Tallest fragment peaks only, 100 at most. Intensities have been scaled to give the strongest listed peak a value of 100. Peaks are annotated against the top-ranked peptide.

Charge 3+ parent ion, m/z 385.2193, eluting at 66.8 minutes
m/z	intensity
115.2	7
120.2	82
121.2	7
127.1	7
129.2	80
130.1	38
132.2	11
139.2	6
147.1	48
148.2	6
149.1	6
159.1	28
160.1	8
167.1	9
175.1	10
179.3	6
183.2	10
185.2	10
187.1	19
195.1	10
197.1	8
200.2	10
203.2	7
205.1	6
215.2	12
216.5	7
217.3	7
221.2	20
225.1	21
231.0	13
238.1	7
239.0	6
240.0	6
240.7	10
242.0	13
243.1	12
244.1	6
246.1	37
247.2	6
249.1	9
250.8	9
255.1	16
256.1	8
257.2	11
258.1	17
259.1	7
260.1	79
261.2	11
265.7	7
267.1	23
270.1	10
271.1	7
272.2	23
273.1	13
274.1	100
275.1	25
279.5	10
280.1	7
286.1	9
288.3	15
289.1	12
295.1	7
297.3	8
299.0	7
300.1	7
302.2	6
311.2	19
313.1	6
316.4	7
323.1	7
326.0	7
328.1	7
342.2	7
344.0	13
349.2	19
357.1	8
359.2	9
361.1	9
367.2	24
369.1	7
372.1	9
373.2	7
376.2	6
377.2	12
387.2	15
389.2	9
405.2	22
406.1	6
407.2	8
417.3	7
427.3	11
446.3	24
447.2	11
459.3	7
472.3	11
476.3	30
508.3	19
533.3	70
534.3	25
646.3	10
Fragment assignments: 120.2: immonium F | 129.2: y1-H2O | 260.1: b2 or y2 | 533.3: y4 | 147.1: y1 | 159.1: immonium W | 534.3: y4 isotope | 446.3: y3 | 267.1: y4++ | 508.3: b4 | 311.2: b5++ | 646.3: y5 | 389.2: b3-H2O | 407.2: b3
Best hit: MKFTLSWLK 99%
Modifications: none; Molecular formula: C56H88N12O12S; Calculated mass: 1152.6365 Da; Precursor mass error: -0.4 ppm; Share of listed intensity explained: 34%

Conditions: The sample was sourced from Methylorubrum extorquens PA1. Sample conditions: strain: PA1; material: bacterial cells. The enzyme used for digestion was trypsin. Tandem mass spectra were obtained on Orbitrap Fusion by means of HCD fragmentation. Fragments were measured at unit resolution, so match them within 0.5 m/z.